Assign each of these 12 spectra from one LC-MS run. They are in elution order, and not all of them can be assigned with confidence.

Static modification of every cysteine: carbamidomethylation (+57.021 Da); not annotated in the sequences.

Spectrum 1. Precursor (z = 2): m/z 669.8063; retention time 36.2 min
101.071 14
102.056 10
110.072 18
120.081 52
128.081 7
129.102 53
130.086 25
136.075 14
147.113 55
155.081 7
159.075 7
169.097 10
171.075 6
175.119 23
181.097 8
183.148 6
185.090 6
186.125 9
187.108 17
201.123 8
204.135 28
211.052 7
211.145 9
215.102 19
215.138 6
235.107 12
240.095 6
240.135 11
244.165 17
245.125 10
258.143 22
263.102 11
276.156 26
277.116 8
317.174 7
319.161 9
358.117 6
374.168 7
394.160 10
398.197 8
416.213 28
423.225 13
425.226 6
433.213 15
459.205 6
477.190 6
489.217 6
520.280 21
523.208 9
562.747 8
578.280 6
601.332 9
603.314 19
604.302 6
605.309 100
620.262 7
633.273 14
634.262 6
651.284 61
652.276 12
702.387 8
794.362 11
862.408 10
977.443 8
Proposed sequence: VDFDCTGKPN(+0.98)GK, probability 99%
Mods: deamidation on N10 | Molecular formula: C56H87N15O21S | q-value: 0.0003 | From protein: Chitin-binding type-2 domain-containing protein (C39D10.7, Q18529) | Position in protein: 415-426 | Residues the ladder does not order: G7-K8
Assignments:
101.071 14 unknown
102.056 10 unknown
110.072 18 unknown
120.081 52 imm F
128.081 7 unknown
129.102 53 y1-H2O
130.086 25 y1-NH3
136.075 14 unknown
147.113 55 y1
155.081 7 unknown
159.075 7 unknown
169.097 10 unknown
171.075 6 unknown
175.119 23 unknown
181.097 8 unknown
183.148 6 unknown
185.090 6 unknown
186.125 9 y2-H2O
187.108 17 a2
201.123 8 unknown
204.135 28 y2
211.052 7 unknown
211.145 9 unknown
215.102 19 b2
215.138 6 unknown
235.107 12 unknown
240.095 6 unknown
240.135 11 unknown
244.165 17 unknown
245.125 10 unknown
258.143 22 unknown
263.102 11 unknown
276.156 26 unknown
277.116 8 unknown
317.174 7 unknown
319.161 9 y3
358.117 6 unknown
374.168 7 unknown
394.160 10 unknown
398.197 8 unknown
416.213 28 y4
423.225 13 unknown
425.226 6 unknown
433.213 15 unknown
459.205 6 unknown
477.190 6 b4
489.217 6 y9 2+
520.280 21 unknown
523.208 9 unknown
562.747 8 y10 2+
578.280 6 unknown
601.332 9 y6
603.314 19 unknown
604.302 6 unknown
605.309 100 unknown
620.262 7 y11 2+
633.273 14 unknown
634.262 6 unknown
651.284 61 unknown
652.276 12 unknown
702.387 8 y7
794.362 11 unknown
862.408 10 y8
977.443 8 y9

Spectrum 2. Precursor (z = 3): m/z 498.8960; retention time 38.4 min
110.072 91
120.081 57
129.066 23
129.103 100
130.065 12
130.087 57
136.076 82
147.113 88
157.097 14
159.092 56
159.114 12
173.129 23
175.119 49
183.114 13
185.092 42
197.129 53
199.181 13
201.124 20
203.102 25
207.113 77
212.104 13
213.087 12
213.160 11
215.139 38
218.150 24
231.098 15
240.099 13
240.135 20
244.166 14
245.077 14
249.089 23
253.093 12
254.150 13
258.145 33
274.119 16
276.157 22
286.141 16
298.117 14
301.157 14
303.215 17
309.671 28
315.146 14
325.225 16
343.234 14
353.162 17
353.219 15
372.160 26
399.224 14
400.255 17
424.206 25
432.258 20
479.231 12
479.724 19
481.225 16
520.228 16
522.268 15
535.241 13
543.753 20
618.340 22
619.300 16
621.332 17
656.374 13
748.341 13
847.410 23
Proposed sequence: ELM(+15.99)EQGGDWERK isolated at M+1, probability 70%
Assignments:
110.072 91 unknown
120.081 57 unknown
129.066 23 unknown
129.103 100 y1-H2O
130.065 12 unknown
130.087 57 y1-NH3
136.076 82 unknown
147.113 88 y1
157.097 14 unknown
159.092 56 imm W
159.114 12 unknown
173.129 23 unknown
175.119 49 unknown
183.114 13 unknown
185.092 42 unknown
197.129 53 unknown
199.181 13 unknown
201.124 20 unknown
203.102 25 unknown
207.113 77 unknown
212.104 13 unknown
213.087 12 unknown
213.160 11 unknown
215.139 38 a2
218.150 24 unknown
231.098 15 unknown
240.099 13 unknown
240.135 20 unknown
244.166 14 unknown
245.077 14 unknown
249.089 23 unknown
253.093 12 unknown
254.150 13 unknown
258.145 33 unknown
274.119 16 unknown
276.157 22 unknown
286.141 16 unknown
298.117 14 unknown
301.157 14 y4-NH3 2+
303.215 17 y2
309.671 28 y4 2+
315.146 14 unknown
325.225 16 unknown
343.234 14 unknown
353.162 17 unknown
353.219 15 unknown
372.160 26 b3-H2O
399.224 14 unknown
400.255 17 unknown
424.206 25 y7 2+
432.258 20 y3
479.231 12 y8-H2O 2+
479.724 19 y8-NH3 2+
481.225 16 unknown
520.228 16 unknown
522.268 15 unknown
535.241 13 unknown
543.753 20 y9-H2O 2+
618.340 22 y4
619.300 16 unknown
621.332 17 unknown
656.374 13 unknown
748.341 13 unknown
847.410 23 y7

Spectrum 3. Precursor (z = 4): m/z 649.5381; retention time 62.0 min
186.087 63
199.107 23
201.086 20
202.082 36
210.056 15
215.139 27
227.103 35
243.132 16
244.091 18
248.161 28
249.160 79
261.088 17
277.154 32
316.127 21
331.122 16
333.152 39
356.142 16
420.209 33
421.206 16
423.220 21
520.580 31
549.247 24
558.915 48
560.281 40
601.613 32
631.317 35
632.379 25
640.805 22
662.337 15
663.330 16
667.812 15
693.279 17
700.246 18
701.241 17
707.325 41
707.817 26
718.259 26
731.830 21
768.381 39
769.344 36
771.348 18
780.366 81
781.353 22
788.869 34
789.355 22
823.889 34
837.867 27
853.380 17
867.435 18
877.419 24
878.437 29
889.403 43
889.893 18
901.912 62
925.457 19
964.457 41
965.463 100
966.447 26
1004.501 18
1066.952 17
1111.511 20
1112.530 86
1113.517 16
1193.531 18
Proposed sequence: SNEEGNSVMSPEEEAHVHAHFEK isolated at M+1, probability 99%
Mods: none | Molecular formula: C108H160N32O41S | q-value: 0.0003 | From protein: CHK kinase-like domain-containing protein (egc-3, O61882) | Position in protein: 93-115 | Residues the ladder does not order: S1-N2, E4-S7, E12-A15, F21-K23
Assignments:
186.087 63 unknown
199.107 23 unknown
201.086 20 unknown
202.082 36 b2
210.056 15 unknown
215.139 27 unknown
227.103 35 unknown
243.132 16 unknown
244.091 18 unknown
248.161 28 unknown
249.160 79 unknown
261.088 17 unknown
277.154 32 unknown
316.127 21 unknown
331.122 16 b3
333.152 39 unknown
356.142 16 internal PEE
420.209 33 unknown
421.206 16 unknown
423.220 21 y3
520.580 31 y13 3+
549.247 24 unknown
558.915 48 unknown
560.281 40 y4
601.613 32 unknown
631.317 35 y5
632.379 25 unknown
640.805 22 unknown
662.337 15 unknown
663.330 16 unknown
667.812 15 unknown
693.279 17 internal PEEEAH
700.246 18 b7-H2O
701.241 17 b7-NH3
707.325 41 unknown
707.817 26 unknown
718.259 26 b7
731.830 21 y12 2+
768.381 39 y6
769.344 36 unknown
771.348 18 y13-H2O 2+
780.366 81 y13 2+
781.353 22 unknown
788.869 34 unknown
789.355 22 unknown
823.889 34 y14 2+
837.867 27 unknown
853.380 17 unknown
867.435 18 y7
877.419 24 unknown
878.437 29 unknown
889.403 43 y15 2+
889.893 18 unknown
901.912 62 unknown
925.457 19 unknown
964.457 41 unknown
965.463 100 unknown
966.447 26 unknown
1004.501 18 y8
1066.952 17 unknown
1111.511 20 unknown
1112.530 86 unknown
1113.517 16 unknown
1193.531 18 unknown

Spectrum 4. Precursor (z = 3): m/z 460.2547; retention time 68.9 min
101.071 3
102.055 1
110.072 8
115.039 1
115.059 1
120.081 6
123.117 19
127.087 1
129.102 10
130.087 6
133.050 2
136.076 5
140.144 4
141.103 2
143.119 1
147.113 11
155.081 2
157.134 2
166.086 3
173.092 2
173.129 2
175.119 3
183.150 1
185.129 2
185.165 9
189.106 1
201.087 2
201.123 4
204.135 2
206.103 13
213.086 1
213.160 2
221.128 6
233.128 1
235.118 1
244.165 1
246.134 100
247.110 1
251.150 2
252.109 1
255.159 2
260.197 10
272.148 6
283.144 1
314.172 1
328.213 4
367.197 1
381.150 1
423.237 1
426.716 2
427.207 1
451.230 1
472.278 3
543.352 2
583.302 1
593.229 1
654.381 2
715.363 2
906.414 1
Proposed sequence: VLAELHNEPDLK isolated at M+1, probability 99%
Mods: none | Molecular formula: C61H100N16O20 | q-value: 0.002 | From protein: CCR4-NOT transcription complex subunit let-711 (let-711, Q20937) | Position in protein: 1451-1462 | Residues the ladder does not order: V1-L2, A3-L5, N7-E8, P9-D10
Assignments:
101.071 3 unknown
102.055 1 imm E
110.072 8 imm H
115.039 1 unknown
115.059 1 unknown
120.081 6 unknown
123.117 19 unknown
127.087 1 unknown
129.102 10 y1-H2O
130.087 6 y1-NH3
133.050 2 unknown
136.076 5 unknown
140.144 4 unknown
141.103 2 unknown
143.119 1 unknown
147.113 11 y1
155.081 2 unknown
157.134 2 unknown
166.086 3 unknown
173.092 2 unknown
173.129 2 unknown
175.119 3 unknown
183.150 1 unknown
185.129 2 unknown
185.165 9 a2
189.106 1 unknown
201.087 2 unknown
201.123 4 unknown
204.135 2 unknown
206.103 13 unknown
213.086 1 unknown
213.160 2 b2
221.128 6 unknown
233.128 1 unknown
235.118 1 unknown
244.165 1 unknown
246.134 100 unknown
247.110 1 unknown
251.150 2 unknown
252.109 1 unknown
255.159 2 unknown
260.197 10 y2
272.148 6 unknown
283.144 1 unknown
314.172 1 unknown
328.213 4 unknown
367.197 1 unknown
381.150 1 unknown
423.237 1 unknown
426.716 2 y7 2+
427.207 1 unknown
451.230 1 unknown
472.278 3 y4
543.352 2 unknown
583.302 1 y10 2+
593.229 1 unknown
654.381 2 unknown
715.363 2 y6
906.414 1 unknown

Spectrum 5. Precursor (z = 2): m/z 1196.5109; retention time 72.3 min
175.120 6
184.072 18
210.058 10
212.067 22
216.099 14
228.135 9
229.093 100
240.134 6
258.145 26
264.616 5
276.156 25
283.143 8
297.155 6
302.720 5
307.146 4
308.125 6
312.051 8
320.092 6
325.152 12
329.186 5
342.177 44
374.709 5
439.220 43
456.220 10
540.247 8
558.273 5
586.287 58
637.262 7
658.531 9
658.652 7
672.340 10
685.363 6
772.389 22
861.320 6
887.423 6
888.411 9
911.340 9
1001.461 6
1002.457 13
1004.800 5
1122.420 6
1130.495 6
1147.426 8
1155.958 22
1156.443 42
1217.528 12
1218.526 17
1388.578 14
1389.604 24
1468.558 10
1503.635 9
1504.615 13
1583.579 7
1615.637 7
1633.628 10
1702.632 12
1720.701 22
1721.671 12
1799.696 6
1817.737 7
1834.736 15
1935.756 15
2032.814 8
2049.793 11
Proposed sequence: NNLNTNSEDGN(+0.98)SENDSVFYEK isolated at M+1, probability 85%
Mods: deamidation on N11 | Molecular formula: C97H143N27O44 | From protein: DUF1080 domain-containing protein (pqn-52, G4SL51) | Position in protein: 374-394 | Residues the ladder does not order: G10-N11, E20-K21
Assignments:
175.120 6 unknown
184.072 18 unknown
210.058 10 unknown
212.067 22 b2-NH3
216.099 14 internal NT
228.135 9 internal NL
229.093 100 b2
240.134 6 unknown
258.145 26 y2-H2O
264.616 5 unknown
276.156 25 y2
283.143 8 unknown
297.155 6 unknown
302.720 5 unknown
307.146 4 unknown
308.125 6 unknown
312.051 8 unknown
320.092 6 unknown
325.152 12 b3-NH3
329.186 5 unknown
342.177 44 b3
374.709 5 unknown
439.220 43 y3
456.220 10 b4
540.247 8 b5-NH3
558.273 5 unknown
586.287 58 y4
637.262 7 unknown
658.531 9 unknown
658.652 7 unknown
672.340 10 unknown
685.363 6 y5
772.389 22 y6
861.320 6 unknown
887.423 6 y7
888.411 9 unknown
911.340 9 unknown
1001.461 6 y8
1002.457 13 y8 iso1
1004.800 5 unknown
1122.420 6 unknown
1130.495 6 y9
1147.426 8 unknown
1155.958 22 unknown
1156.443 42 b11-H2O
1217.528 12 y10
1218.526 17 y10 iso1
1388.578 14 unknown
1389.604 24 y12
1468.558 10 unknown
1503.635 9 unknown
1504.615 13 y13
1583.579 7 unknown
1615.637 7 y14-H2O
1633.628 10 y14
1702.632 12 unknown
1720.701 22 y15
1721.671 12 unknown
1799.696 6 unknown
1817.737 7 unknown
1834.736 15 y16
1935.756 15 y17
2032.814 8 y18-NH3
2049.793 11 y18

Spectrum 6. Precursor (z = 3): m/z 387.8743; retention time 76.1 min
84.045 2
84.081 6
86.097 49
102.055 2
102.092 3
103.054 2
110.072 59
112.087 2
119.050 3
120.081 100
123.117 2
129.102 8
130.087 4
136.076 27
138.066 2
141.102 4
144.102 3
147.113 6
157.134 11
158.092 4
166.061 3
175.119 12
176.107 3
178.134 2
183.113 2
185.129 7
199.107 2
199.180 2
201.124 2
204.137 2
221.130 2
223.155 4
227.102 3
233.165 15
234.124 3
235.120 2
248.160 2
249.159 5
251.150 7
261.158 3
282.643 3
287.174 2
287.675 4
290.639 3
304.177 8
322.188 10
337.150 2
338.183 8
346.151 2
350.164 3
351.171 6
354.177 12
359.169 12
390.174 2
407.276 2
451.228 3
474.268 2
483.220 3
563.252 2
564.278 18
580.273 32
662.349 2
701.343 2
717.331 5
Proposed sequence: unidentified

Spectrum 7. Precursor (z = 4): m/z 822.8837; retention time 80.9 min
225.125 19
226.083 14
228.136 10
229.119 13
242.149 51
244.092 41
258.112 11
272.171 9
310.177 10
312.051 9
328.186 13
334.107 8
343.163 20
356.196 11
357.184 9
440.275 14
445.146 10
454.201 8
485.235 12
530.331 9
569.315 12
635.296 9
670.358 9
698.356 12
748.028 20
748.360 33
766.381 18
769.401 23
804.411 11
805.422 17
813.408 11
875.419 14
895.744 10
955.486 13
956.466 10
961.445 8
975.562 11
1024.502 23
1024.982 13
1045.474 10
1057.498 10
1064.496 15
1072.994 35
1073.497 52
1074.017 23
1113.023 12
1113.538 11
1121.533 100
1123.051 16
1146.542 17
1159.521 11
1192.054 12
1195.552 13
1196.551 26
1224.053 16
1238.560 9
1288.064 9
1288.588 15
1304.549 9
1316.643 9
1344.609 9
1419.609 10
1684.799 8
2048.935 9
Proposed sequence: LQNEVQEGM(+15.99)PPPHELTEEEQWAEEHRK isolated at M+2, probability 60% or LQNEVQEGM(+15.99)PPPHELTEEEQ(+0.98)WAEEHRK isolated at M+1, probability 25%
Deamidation and a 13C precursor both add about 1 Da.
From protein: E3 ubiquitin ligase rnf-121 (rnf-121, Q09251) | Position in protein: 9-35
Assignments (first sequence):
225.125 19 b2-NH3
226.083 14 unknown
228.136 10 unknown
229.119 13 unknown
242.149 51 b2
244.092 41 unknown
258.112 11 unknown
272.171 9 unknown
310.177 10 unknown
312.051 9 unknown
328.186 13 unknown
334.107 8 internal EGM(+15.99)
343.163 20 internal NEV
356.196 11 b3
357.184 9 unknown
440.275 14 y3
445.146 10 unknown
454.201 8 unknown
485.235 12 b4
530.331 9 unknown
569.315 12 y4
635.296 9 unknown
670.358 9 unknown
698.356 12 y5
748.028 20 y18 3+
748.360 33 y18 3+ iso1
766.381 18 unknown
769.401 23 y6
804.411 11 unknown
805.422 17 unknown
813.408 11 unknown
875.419 14 unknown
895.744 10 unknown
955.486 13 y7
956.466 10 unknown
961.445 8 unknown
975.562 11 unknown
1024.502 23 unknown
1024.982 13 unknown
1045.474 10 b9
1057.498 10 unknown
1064.496 15 y17-NH3 2+
1072.994 35 y17 2+
1073.497 52 y17 2+ iso1
1074.017 23 unknown
1113.023 12 y18-NH3 2+
1113.538 11 unknown
1121.533 100 y18 2+
1123.051 16 unknown
1146.542 17 unknown
1159.521 11 unknown
1192.054 12 unknown
1195.552 13 y9-NH3
1196.551 26 y9-NH3 iso1
1224.053 16 unknown
1238.560 9 unknown
1288.064 9 y21 2+
1288.588 15 unknown
1304.549 9 unknown
1316.643 9 unknown
1344.609 9 unknown
1419.609 10 unknown
1684.799 8 y13
2048.935 9 unknown

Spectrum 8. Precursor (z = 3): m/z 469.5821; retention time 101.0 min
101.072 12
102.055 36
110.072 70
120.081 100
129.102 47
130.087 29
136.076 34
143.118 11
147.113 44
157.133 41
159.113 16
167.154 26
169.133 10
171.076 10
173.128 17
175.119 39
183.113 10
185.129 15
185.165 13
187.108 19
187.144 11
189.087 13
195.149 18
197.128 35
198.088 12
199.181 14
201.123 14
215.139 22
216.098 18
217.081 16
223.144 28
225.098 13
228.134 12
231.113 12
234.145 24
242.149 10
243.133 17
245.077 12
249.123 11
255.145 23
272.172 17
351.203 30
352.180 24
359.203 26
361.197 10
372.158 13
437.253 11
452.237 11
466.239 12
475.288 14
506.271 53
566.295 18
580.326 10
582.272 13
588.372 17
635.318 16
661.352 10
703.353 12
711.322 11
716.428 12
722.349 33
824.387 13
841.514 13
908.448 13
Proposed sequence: ALNTVSVSEFSPR, probability 90%
Mods: none | Molecular formula: C61H99N17O21 | Residues the ladder does not order: A1-L2, N3-V5, S6-V7
Assignments:
101.072 12 unknown
102.055 36 imm E
110.072 70 unknown
120.081 100 imm F
129.102 47 unknown
130.087 29 unknown
136.076 34 unknown
143.118 11 unknown
147.113 44 unknown
157.133 41 a2
159.113 16 unknown
167.154 26 unknown
169.133 10 unknown
171.076 10 unknown
173.128 17 unknown
175.119 39 y1
183.113 10 unknown
185.129 15 b2
185.165 13 unknown
187.108 19 unknown
187.144 11 unknown
189.087 13 unknown
195.149 18 unknown
197.128 35 unknown
198.088 12 unknown
199.181 14 unknown
201.123 14 unknown
215.139 22 unknown
216.098 18 unknown
217.081 16 unknown
223.144 28 unknown
225.098 13 unknown
228.134 12 unknown
231.113 12 unknown
234.145 24 unknown
242.149 10 unknown
243.133 17 unknown
245.077 12 unknown
249.123 11 unknown
255.145 23 y2-NH3
272.172 17 y2
351.203 30 unknown
352.180 24 unknown
359.203 26 y3
361.197 10 unknown
372.158 13 unknown
437.253 11 unknown
452.237 11 unknown
466.239 12 unknown
475.288 14 unknown
506.271 53 y4
566.295 18 unknown
580.326 10 unknown
582.272 13 unknown
588.372 17 unknown
635.318 16 y5
661.352 10 unknown
703.353 12 unknown
711.322 11 unknown
716.428 12 unknown
722.349 33 y6
824.387 13 unknown
841.514 13 unknown
908.448 13 y8

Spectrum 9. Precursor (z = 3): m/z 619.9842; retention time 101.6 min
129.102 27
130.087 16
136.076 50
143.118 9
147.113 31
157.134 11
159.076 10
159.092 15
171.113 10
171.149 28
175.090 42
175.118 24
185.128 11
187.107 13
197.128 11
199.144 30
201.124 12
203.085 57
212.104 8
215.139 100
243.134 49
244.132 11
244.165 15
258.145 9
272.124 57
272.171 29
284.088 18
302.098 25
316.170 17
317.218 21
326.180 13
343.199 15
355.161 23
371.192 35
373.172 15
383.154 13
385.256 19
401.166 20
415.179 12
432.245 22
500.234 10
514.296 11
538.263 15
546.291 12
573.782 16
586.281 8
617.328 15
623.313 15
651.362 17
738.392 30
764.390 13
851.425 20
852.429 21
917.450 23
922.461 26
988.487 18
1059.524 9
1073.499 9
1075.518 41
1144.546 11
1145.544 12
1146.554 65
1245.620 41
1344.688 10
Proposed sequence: not identified

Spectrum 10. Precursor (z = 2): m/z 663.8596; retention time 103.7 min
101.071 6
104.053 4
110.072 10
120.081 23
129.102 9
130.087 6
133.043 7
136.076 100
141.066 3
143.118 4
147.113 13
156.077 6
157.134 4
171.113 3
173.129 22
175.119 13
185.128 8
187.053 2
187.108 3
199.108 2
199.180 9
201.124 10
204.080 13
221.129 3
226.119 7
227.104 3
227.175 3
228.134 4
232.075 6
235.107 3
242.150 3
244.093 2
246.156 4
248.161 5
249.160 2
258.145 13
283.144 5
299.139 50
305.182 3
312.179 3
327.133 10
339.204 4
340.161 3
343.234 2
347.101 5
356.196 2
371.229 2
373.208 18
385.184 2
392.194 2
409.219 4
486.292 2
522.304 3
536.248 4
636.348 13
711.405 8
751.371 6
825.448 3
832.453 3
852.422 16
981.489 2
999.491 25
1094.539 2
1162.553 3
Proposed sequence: SLGLMNPQIPEK, probability 99%
Mods: none | Molecular formula: C58H99N15O18S | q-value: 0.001 | From protein: Probable medium-chain specific acyl-CoA dehydrogenase 10, mitochondrial (acdh-10, Q22347) | Position in protein: 73-84 | Residues the ladder does not order: S1-L2, P7-Q8, P10-E11
Assignments:
101.071 6 imm Q
104.053 4 imm M
110.072 10 unknown
120.081 23 unknown
129.102 9 y1-H2O
130.087 6 y1-NH3
133.043 7 unknown
136.076 100 unknown
141.066 3 unknown
143.118 4 unknown
147.113 13 y1
156.077 6 unknown
157.134 4 unknown
171.113 3 unknown
173.129 22 a2
175.119 13 unknown
185.128 8 unknown
187.053 2 unknown
187.108 3 unknown
199.108 2 unknown
199.180 9 unknown
201.124 10 b2
204.080 13 unknown
221.129 3 unknown
226.119 7 unknown
227.104 3 unknown
227.175 3 unknown
228.134 4 unknown
232.075 6 unknown
235.107 3 unknown
242.150 3 unknown
244.093 2 unknown
246.156 4 unknown
248.161 5 unknown
249.160 2 unknown
258.145 13 b3
283.144 5 unknown
299.139 50 unknown
305.182 3 unknown
312.179 3 unknown
327.133 10 unknown
339.204 4 unknown
340.161 3 unknown
343.234 2 a4
347.101 5 unknown
356.196 2 unknown
371.229 2 b4
373.208 18 y3
385.184 2 unknown
392.194 2 unknown
409.219 4 unknown
486.292 2 y4
522.304 3 unknown
536.248 4 unknown
636.348 13 unknown
711.405 8 y6
751.371 6 unknown
825.448 3 y7
832.453 3 unknown
852.422 16 unknown
981.489 2 unknown
999.491 25 unknown
1094.539 2 unknown
1162.553 3 unknown

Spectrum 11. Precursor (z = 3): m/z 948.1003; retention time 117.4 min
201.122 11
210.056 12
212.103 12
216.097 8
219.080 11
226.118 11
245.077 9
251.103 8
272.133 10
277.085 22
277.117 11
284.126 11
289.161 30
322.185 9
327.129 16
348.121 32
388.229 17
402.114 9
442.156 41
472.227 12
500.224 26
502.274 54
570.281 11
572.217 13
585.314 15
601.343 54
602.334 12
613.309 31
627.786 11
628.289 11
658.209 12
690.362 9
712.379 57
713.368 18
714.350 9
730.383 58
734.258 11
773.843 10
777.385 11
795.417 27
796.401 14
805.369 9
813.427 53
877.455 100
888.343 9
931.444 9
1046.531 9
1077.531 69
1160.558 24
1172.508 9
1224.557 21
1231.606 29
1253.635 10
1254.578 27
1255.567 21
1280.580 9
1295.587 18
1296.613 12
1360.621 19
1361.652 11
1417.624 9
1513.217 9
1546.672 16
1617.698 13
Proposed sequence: YQAHLVTPNDDYEAM(+15.99)EAFEVNVNR isolated at M+1, probability 99%
Mods: oxidation on M15 | Molecular formula: C123H181N33O43S | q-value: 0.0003 | From protein: Vacuolar protein sorting-associated protein 13 (vps-13a, Q94010) | Position in protein: 2624-2647 | Residues the ladder does not order: Y1-H4, P8-D10, E16-A17, N23-R24
Assignments:
201.122 11 internal VT
210.056 12 unknown
212.103 12 internal PN
216.097 8 unknown
219.080 11 internal AM(+15.99)
226.118 11 unknown
245.077 9 unknown
251.103 8 unknown
272.133 10 y2-NH3
277.085 22 internal M(+15.99)E
277.117 11 internal FE
284.126 11 unknown
289.161 30 y2
322.185 9 internal AHL
327.129 16 internal PND
348.121 32 internal EAM(+15.99)
388.229 17 y3
402.114 9 unknown
442.156 41 internal PNDD
472.227 12 a4
500.224 26 b4
502.274 54 y4
570.281 11 b10 2+
572.217 13 unknown
585.314 15 a5
601.343 54 y5
602.334 12 unknown
613.309 31 b5
627.786 11 b11 2+
628.289 11 b11 2+ iso1
658.209 12 unknown
690.362 9 unknown
712.379 57 b6
713.368 18 y6-NH3
714.350 9 unknown
730.383 58 y6
734.258 11 internal PNDDYE
773.843 10 b13 2+
777.385 11 unknown
795.417 27 b7-H2O
796.401 14 b7-NH3
805.369 9 unknown
813.427 53 b7
877.455 100 y7
888.343 9 unknown
931.444 9 unknown
1046.531 9 unknown
1077.531 69 y9
1160.558 24 unknown
1172.508 9 unknown
1224.557 21 y10
1231.606 29 y11-CH4SO
1253.635 10 unknown
1254.578 27 b11
1255.567 21 unknown
1280.580 9 unknown
1295.587 18 y11
1296.613 12 unknown
1360.621 19 unknown
1361.652 11 unknown
1417.624 9 b12
1513.217 9 unknown
1546.672 16 b13
1617.698 13 b14

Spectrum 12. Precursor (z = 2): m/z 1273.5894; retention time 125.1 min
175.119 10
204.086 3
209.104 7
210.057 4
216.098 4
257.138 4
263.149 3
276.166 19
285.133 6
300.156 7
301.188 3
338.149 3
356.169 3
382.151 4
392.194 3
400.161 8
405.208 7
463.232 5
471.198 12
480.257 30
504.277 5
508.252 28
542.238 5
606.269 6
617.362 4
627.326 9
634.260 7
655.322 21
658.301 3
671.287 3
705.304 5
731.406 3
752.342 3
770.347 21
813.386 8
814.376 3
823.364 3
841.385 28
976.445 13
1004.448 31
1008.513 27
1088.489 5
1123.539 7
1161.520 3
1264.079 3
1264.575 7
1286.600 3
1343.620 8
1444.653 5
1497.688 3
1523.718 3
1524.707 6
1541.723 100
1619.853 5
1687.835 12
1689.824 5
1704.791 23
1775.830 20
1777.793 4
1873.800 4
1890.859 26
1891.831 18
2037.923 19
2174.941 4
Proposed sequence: GLEAHFDAYPTGYDNYNLVETR isolated at M+1, probability 99%
Mods: none | Molecular formula: C114H161N29O38 | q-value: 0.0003 | From protein: EGF-like domain-containing protein (kola-5, Q9XUF9) | Position in protein: 107-128 | Residues the ladder does not order: G1-E3, A4-H5, P10-T11, N15-Y16
Assignments:
175.119 10 y1
204.086 3 unknown
209.104 7 internal AH
210.057 4 unknown
216.098 4 unknown
257.138 4 internal HF-CO
263.149 3 unknown
276.166 19 y2
285.133 6 internal HF
300.156 7 b3
301.188 3 unknown
338.149 3 unknown
356.169 3 unknown
382.151 4 unknown
392.194 3 unknown
400.161 8 internal HFD
405.208 7 y3
463.232 5 unknown
471.198 12 internal AHFD
480.257 30 a5
504.277 5 y4
508.252 28 b5
542.238 5 unknown
606.269 6 unknown
617.362 4 y5
627.326 9 a6
634.260 7 unknown
655.322 21 b6
658.301 3 unknown
671.287 3 unknown
705.304 5 unknown
731.406 3 y6
752.342 3 b7-H2O
770.347 21 b7
813.386 8 a8
814.376 3 unknown
823.364 3 unknown
841.385 28 b8
976.445 13 unknown
1004.448 31 b9
1008.513 27 y8
1088.489 5 unknown
1123.539 7 y9
1161.520 3 unknown
1264.079 3 p-H2O 2+
1264.575 7 p-NH3 2+
1286.600 3 y10
1343.620 8 y11
1444.653 5 unknown
1497.688 3 unknown
1523.718 3 y13-H2O
1524.707 6 y13-NH3
1541.723 100 y13
1619.853 5 unknown
1687.835 12 unknown
1689.824 5 unknown
1704.791 23 y14
1775.830 20 y15
1777.793 4 unknown
1873.800 4 unknown
1890.859 26 y16
1891.831 18 unknown
2037.923 19 y17
2174.941 4 unknown

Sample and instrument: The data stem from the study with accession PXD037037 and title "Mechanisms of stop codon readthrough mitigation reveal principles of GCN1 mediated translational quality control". Species in the dataset: Caenorhabditis elegans and Homo sapiens. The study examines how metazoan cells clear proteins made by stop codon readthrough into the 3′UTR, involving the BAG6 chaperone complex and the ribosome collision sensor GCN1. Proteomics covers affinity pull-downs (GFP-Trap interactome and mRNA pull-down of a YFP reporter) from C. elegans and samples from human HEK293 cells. Protease: trypsin. Acquired on Q Exactive HF with HCD.